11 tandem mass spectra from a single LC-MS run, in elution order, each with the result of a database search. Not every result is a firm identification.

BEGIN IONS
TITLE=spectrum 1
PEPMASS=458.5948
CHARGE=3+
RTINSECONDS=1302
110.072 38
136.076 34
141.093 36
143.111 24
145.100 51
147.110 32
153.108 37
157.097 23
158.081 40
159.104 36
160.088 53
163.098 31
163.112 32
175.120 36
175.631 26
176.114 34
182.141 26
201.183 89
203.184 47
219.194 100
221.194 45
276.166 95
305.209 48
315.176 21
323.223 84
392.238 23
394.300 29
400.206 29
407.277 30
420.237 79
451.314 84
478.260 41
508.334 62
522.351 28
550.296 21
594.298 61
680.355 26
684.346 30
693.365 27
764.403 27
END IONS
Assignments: -
Rank 1: unknown

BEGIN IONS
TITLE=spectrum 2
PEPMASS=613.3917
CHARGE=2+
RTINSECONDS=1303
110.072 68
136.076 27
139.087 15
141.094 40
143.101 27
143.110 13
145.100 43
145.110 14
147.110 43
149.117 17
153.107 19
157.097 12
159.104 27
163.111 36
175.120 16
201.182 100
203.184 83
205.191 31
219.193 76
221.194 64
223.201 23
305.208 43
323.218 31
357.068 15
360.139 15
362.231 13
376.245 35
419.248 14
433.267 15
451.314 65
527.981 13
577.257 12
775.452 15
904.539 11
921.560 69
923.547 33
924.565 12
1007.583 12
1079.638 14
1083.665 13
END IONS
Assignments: -
Rank 1: no confident match

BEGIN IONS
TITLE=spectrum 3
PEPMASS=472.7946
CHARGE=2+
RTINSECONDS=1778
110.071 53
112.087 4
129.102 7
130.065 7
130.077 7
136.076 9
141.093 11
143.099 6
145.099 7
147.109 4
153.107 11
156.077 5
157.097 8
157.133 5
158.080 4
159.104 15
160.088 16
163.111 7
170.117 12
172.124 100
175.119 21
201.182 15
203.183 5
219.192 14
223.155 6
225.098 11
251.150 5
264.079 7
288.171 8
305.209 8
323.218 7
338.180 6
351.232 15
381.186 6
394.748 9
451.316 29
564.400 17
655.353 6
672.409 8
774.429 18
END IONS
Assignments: -
Rank 1: no confident match

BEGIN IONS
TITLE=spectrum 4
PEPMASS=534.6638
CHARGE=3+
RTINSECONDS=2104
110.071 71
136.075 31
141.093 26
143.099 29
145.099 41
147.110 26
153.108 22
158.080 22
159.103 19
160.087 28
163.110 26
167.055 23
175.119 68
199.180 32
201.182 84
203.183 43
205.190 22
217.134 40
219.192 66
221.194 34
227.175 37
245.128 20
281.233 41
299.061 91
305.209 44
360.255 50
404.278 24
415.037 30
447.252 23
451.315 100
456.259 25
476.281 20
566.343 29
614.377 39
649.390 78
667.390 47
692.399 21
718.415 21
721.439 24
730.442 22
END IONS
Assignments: 175.119 (y1), 476.281 (y4), 718.415 (y6), 614.377 (b5++), 649.390 (b6-NH3++)
Rank 1: [iTRAQ8plex]-FK[iTRAQ8plex]LETSIR (70%)

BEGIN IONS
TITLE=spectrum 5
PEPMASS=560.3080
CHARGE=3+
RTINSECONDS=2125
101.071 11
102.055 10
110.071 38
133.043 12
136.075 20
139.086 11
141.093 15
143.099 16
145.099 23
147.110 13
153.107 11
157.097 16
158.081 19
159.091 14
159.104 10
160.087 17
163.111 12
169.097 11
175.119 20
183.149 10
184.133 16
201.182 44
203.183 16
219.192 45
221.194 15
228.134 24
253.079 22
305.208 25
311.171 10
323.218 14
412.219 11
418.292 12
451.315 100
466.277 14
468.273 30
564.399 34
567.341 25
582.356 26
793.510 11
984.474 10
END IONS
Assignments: 451.315 (y1), 582.356 (y2), 468.273 (b1), 567.341 (b2), 984.474 (b5), 101.071 (immonium Q), 102.055 (immonium E), 133.043 (immonium C(cam)), 136.075 (immonium Y), 305.208 (intact tag)
Rank 1: [iTRAQ8plex]-YVC[Carbamidomethyl]EQIMK[iTRAQ8plex] (80%)

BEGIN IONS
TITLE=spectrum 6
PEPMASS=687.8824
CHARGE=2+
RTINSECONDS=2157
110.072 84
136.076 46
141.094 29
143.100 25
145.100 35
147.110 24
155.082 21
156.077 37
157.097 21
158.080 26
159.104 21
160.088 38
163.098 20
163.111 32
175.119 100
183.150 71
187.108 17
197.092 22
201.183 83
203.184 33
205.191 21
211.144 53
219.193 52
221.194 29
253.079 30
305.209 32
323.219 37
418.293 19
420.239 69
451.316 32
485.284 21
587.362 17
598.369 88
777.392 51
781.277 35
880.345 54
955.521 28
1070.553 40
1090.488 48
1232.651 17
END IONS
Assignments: 175.119 (y1), 485.284 (y4), 598.369 (y5), 955.521 (y8), 420.239 (b1), 777.392 (b4)
Rank 1: [iTRAQ8plex]-DLEDLPVNR (70%)

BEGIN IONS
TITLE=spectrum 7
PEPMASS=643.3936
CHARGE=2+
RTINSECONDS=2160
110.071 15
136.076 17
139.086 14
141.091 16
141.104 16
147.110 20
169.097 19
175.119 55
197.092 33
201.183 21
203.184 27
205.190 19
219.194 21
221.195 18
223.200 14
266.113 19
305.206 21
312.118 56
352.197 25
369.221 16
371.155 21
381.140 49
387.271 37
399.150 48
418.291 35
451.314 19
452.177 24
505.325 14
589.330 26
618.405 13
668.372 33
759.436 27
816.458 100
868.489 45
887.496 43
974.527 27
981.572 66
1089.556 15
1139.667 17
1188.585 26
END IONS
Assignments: 175.119 (y1), 369.221 (y3), 668.372 (y6), 868.489 (y8), 418.291 (b1), 505.325 (b2), 618.405 (b3), 352.197 (y3-NH3)
Rank 1: [iTRAQ8plex]-LSLPTTPPR (65%)

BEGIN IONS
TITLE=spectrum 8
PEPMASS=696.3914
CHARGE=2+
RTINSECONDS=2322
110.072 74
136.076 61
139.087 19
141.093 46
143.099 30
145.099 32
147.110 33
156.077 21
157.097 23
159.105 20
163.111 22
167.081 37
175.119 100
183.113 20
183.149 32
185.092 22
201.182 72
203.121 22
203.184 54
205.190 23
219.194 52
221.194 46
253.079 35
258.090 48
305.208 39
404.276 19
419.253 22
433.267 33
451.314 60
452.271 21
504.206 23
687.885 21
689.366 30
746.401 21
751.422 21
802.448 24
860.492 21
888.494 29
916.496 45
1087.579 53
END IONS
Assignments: 175.119 (y1), 746.401 (y6), 419.253 (b1), 888.494 (b5), 687.885 (precursor-NH3++)
Rank 1: [iTRAQ8plex]-NQVLETLDR (70%)

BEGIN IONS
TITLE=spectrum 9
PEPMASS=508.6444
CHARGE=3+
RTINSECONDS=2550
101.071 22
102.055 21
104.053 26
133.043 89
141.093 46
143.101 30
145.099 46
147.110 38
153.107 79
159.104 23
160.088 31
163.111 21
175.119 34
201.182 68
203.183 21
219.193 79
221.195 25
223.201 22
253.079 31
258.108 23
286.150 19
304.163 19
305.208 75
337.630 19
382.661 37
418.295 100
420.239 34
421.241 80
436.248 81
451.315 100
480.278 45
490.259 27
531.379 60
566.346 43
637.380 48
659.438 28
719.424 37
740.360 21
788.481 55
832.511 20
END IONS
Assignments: 451.315 (y1), 566.346 (y2), 637.380 (y3), 418.295 (b1), 531.379 (b2), 659.438 (b3), 788.481 (b4), 719.424 (y4-NH3), 101.071 (immonium Q), 102.055 (immonium E)
Rank 1: [iTRAQ8plex]-LIQEVADK[iTRAQ8plex] (98%)

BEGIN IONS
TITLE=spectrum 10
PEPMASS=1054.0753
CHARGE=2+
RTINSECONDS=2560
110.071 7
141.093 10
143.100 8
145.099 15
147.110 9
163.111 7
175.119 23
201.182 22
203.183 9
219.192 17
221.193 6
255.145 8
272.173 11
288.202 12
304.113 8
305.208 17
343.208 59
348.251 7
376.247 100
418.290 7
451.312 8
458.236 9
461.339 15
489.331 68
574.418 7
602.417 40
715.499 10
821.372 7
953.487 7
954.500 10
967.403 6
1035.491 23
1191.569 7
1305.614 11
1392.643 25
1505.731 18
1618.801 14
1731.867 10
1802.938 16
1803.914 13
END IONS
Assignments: 175.119 (y1), 272.173 (y2), 343.208 (y3), 458.236 (y4), 821.372 (y7), 1191.569 (y11), 1305.614 (y13), 1392.643 (y14), 1505.731 (y15), 1618.801 (y16), 1731.867 (y17), 376.247 (b1), 489.331 (b2), 602.417 (b3), 715.499 (b4), 255.145 (y2-NH3), 348.251 (a1), 461.339 (a2), 574.418 (a3)
Rank 1: [iTRAQ8plex]-AIIISGGPSSVYAEDAPR (99%)

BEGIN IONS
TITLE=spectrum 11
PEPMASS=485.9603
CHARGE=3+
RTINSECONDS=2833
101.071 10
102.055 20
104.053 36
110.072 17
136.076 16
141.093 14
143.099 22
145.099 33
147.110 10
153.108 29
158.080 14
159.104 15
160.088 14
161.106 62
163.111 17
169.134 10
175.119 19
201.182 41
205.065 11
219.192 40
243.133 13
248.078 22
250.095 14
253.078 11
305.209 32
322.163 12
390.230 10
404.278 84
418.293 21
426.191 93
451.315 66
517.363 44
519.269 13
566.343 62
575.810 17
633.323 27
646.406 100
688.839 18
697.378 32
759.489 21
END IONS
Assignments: 451.315 (y1), 566.343 (y2), 697.378 (y3), 404.278 (b1), 517.363 (b2), 646.406 (b3), 759.489 (b4), 102.055 (immonium E), 104.053 (immonium M), 305.209 (intact tag)
Rank 1: [iTRAQ8plex]-VIELMDK[iTRAQ8plex] (95%)

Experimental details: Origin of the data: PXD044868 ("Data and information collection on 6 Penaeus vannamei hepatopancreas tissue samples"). Organism: Penaeus vannamei. Shrimp (Penaeus vannamei) were injected with dsRNA against interferon regulatory factor (PvIRF) or control EGFP dsRNA, then infected with white spot syndrome virus 12 h later. Hepatopancreas was collected 12 h after infection, pooled into three subgroups per group, and profiled by iTRAQ quantitative proteomics. Recorded for this sample: material: hepatopancreas; treatment: white spot syndrome virus infection; time: 12 h post infection. Digestion: trypsin. Measured on Q Exactive HF.